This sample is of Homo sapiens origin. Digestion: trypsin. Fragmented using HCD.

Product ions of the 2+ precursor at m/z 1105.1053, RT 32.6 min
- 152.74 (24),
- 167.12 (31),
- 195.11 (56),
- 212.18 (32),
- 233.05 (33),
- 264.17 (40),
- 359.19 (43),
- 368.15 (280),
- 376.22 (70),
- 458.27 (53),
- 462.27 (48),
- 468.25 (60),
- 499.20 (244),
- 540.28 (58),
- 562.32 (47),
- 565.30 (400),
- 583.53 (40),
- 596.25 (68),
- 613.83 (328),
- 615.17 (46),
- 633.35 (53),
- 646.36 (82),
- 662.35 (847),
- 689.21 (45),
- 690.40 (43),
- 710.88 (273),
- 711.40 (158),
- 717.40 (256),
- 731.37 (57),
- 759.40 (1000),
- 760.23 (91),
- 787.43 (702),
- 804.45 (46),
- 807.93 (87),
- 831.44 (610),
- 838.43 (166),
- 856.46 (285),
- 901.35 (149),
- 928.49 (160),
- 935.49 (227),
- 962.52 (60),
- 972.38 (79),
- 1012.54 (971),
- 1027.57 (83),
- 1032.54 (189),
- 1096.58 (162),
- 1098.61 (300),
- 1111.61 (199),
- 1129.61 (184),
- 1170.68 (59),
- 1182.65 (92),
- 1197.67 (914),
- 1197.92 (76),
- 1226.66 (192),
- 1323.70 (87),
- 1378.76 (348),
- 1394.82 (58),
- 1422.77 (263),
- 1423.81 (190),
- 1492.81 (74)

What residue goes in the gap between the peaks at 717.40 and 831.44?
Gap of 114.04 observed, consistent with residue mass 114.04 for asparagine (N).

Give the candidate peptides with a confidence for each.
ILQGPHANPVAVPQPGASVQTK
Match probability: 0.99
Alternatives: n/a

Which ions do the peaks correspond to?
y10 (1012.54) | b12 (1197.67) | y8 (787.43) | b8 (831.44) | y14 (1378.76) | b11 (1098.61) | b14 (1422.77) | b7 (717.40) | y11 (1111.61) | prec-NH3 2+ (1096.58) | b9 (928.49) | y12 (1182.65) | b10 (1027.57) | b6 (646.36) | y15 (1492.81) | y3 (376.22) | int. PGASVQ (540.28) | y6 (633.35) | y5 (562.32) | y3-NH3 (359.19)

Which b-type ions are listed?
b6, b7, b8, b9, b10, b11, b12 and b14.